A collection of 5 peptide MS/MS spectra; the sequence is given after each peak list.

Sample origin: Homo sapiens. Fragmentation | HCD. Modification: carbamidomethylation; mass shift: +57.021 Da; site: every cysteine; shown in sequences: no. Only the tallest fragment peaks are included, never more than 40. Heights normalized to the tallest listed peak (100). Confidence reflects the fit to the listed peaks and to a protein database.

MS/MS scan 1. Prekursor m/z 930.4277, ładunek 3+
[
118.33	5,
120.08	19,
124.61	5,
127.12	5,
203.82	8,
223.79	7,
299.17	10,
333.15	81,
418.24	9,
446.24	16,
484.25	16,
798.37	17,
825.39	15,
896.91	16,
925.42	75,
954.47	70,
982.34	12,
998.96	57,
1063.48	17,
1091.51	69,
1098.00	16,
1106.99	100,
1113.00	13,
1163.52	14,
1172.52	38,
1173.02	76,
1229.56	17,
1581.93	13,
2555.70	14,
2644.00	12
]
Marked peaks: 798.37 y8 | 954.47 y10 +GV | 1091.51 y11 +H | 896.91 y19²⁺ | 925.42 y20²⁺ +G | 998.96 y21²⁺ +F | 1063.48 y22²⁺ +E | 1106.99 y23²⁺ +S | 1172.52 y24²⁺ +M | 333.15 b3 +FGQ | 446.24 b4 +L | 1098.00 y23-H2O²⁺ | 1163.52 y24-H2O²⁺ | 418.24 a4 | 299.17 int(GQL) | 120.08 imm. F | 1173.02 y24²⁺ isotope
Leading candidate: FGQLMSEFGGSGTGGWVHGVSFSASGSR
Certainty: 90%
Alternative assignments: nothing close
Calculated mass: 2788.2664 Da

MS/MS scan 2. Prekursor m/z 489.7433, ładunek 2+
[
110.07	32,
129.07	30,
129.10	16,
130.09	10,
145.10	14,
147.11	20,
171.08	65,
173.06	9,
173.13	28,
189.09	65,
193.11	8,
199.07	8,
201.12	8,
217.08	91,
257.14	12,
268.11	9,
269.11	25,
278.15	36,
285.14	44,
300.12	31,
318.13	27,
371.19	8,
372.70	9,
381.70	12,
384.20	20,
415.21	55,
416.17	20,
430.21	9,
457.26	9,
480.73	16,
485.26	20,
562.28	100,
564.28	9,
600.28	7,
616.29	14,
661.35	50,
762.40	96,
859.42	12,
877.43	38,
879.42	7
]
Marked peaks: 147.11 y1 +K | 278.15 y2 +M | 415.21 y3 +H | 562.28 y4 +F | 661.35 y5 +V | 762.40 y6 +T | 381.70 y6²⁺ | 877.43 y7 +D | 217.08 b2 +TD | 318.13 b3 +T | 129.10 y1-H2O | 130.09 y1-NH3 | 372.70 y6-H2O²⁺ | 859.42 y7-H2O | 430.21 y7-H2O²⁺ | 199.07 b2-H2O | 300.12 b3-H2O | 189.09 a2 | 480.73 p-H2O²⁺ | 173.13 int(TV-CO) | 201.12 int(TV) | 257.14 int(FH-CO) | 269.11 int(HM) | 285.14 int(FH) | 384.20 int(VFH) | 485.26 int(TVFH) | 110.07 imm. H
Leading candidate: TDTVFHMK
Certainty: 99%
Alternative assignments: nothing close
Calculated mass: 977.4641 Da

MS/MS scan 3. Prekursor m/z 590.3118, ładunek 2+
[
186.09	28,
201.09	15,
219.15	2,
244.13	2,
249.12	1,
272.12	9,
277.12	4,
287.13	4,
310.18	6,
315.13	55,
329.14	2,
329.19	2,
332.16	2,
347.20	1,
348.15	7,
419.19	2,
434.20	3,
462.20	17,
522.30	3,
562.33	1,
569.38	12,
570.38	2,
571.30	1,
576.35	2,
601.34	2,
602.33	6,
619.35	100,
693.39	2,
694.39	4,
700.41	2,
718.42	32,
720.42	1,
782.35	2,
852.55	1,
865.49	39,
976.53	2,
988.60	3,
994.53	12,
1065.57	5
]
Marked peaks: 522.30 y4 | 619.35 y5 +P | 310.18 y5²⁺ | 718.42 y6 +V | 865.49 y7 +F | 994.53 y8 +E | 1065.57 y9 +A | 186.09 b2 +[Carbamyl]-AA | 315.13 b3 +E | 462.20 b4 +F | 601.34 y5-H2O | 602.33 y5-NH3 | 700.41 y6-H2O | 976.53 y8-H2O | 287.13 a3 | 434.20 a4 | 201.09 int(AE) | 249.12 int(EF-CO) | 277.12 int(EF) | 332.16 int(PSF) | 348.15 int(AEF)
Leading candidate: [Carbamyl]-AAEFVPSFLR
Certainty: 99%
Alternative assignments: nothing close
Calculated mass: 1178.6084 Da

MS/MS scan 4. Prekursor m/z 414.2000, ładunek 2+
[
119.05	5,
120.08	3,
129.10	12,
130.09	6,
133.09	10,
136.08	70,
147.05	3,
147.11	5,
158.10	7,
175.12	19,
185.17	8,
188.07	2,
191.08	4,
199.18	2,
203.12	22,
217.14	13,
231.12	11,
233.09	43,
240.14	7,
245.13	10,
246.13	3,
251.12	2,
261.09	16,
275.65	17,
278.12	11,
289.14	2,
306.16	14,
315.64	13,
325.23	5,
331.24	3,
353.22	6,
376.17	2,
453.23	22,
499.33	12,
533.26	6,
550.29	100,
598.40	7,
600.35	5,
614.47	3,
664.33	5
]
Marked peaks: 175.12 y1 +R | 306.16 y2 +M | 453.23 y3 +F | 550.29 y4 +P | 275.65 y4²⁺ | 664.33 y5 +N | 278.12 b2 +YN | 289.14 y2-NH3 | 533.26 y4-NH3 | 261.09 b2-NH3 | 217.14 int(PF-CO) | 245.13 int(PF) | 376.17 int(PFM) | 120.08 imm. F | 136.08 imm. Y
Leading candidate: YNPFMR
Certainty: 99%
Alternative assignments: nothing close
Calculated mass: 826.3796 Da

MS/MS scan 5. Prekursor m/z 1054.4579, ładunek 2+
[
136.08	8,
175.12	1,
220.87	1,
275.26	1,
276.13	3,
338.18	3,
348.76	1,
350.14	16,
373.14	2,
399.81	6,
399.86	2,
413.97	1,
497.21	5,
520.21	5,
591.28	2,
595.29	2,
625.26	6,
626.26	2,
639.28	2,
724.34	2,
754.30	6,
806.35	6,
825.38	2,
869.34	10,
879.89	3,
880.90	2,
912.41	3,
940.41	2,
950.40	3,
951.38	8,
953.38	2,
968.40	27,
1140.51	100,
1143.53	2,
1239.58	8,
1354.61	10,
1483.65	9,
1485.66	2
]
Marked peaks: 175.12 y1 +R | 338.18 y2 +Y | 595.29 y4 +EQ | 724.34 y5 +E | 825.38 y6 +T | 912.41 y7 +S | 1140.51 y9 +PM | 1239.58 y10 +V | 1354.61 y11 +D | 1483.65 y12 +E | 806.35 y13²⁺ +Q | 879.89 y14²⁺ +F | 350.14 b3 +DAY | 497.21 b4 +F | 625.26 b5 +Q | 754.30 b6 +E | 869.34 b7 +D | 968.40 b8 +V | 950.40 b8-H2O | 951.38 b8-NH3 | 940.41 a8 | 276.13 int(FQ) | 373.14 int(QED) | 520.21 int(FQED) | 136.08 imm. Y
Leading candidate: DAYFQEDVPMSTEEQYR
Certainty: 99%
Alternative assignments: nothing close
Calculated mass: 2106.8841 Da